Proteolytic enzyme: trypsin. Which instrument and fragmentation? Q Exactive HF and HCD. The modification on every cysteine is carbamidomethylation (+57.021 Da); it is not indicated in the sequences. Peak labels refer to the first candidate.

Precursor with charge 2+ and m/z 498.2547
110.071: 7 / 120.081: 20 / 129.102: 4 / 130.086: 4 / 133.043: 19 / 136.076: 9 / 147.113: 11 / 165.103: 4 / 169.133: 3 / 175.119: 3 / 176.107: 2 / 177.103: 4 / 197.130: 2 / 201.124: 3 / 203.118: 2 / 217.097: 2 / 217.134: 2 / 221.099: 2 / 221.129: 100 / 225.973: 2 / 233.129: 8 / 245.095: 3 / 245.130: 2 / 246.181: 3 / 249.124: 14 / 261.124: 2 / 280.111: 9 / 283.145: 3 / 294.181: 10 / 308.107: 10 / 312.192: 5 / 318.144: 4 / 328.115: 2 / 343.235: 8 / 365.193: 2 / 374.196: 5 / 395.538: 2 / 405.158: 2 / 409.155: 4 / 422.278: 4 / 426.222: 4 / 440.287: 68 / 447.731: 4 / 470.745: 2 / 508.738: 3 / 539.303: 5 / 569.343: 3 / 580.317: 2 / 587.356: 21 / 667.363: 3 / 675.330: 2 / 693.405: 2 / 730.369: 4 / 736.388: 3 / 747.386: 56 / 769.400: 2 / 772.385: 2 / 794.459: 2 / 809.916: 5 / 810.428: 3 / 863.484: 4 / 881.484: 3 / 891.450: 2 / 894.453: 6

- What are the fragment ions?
  - y1+ +K, 147.113
- y2+ +V, 246.181
- y3+ +P, 343.235
- y4+ +P, 440.287
- y5+ +F, 587.356
- y5++, 294.181
- y6+ +C, 747.386
- y6++, 374.196
- y7+ +F, 894.453
- y7++, 447.731
- b2+ +TF, 249.124
- b3+ +C, 409.155
- y1-H2O+, 129.102
- y1-NH3+, 130.086
- y4-H2O+, 422.278
- a2+, 221.129
- int. PV-CO, 169.133
- int. PV, 197.130
- int. FP-CO, 217.134
- int. FP, 245.130
- int. FC-CO, 280.111
- int. FC, 308.107
- int. CFP, 405.158
- imm(F), 120.081
- imm(C(cam)), 133.043

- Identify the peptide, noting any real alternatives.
  TFCFPPVK - secure, 99%
Likely also present: IPYFNIHPM(+15.99)PVQLNHR/4 at m/z 498.76, with y1+ 175.119, y3+ 426.222, y4+ 539.303, y5+ 667.363, y7+ 863.484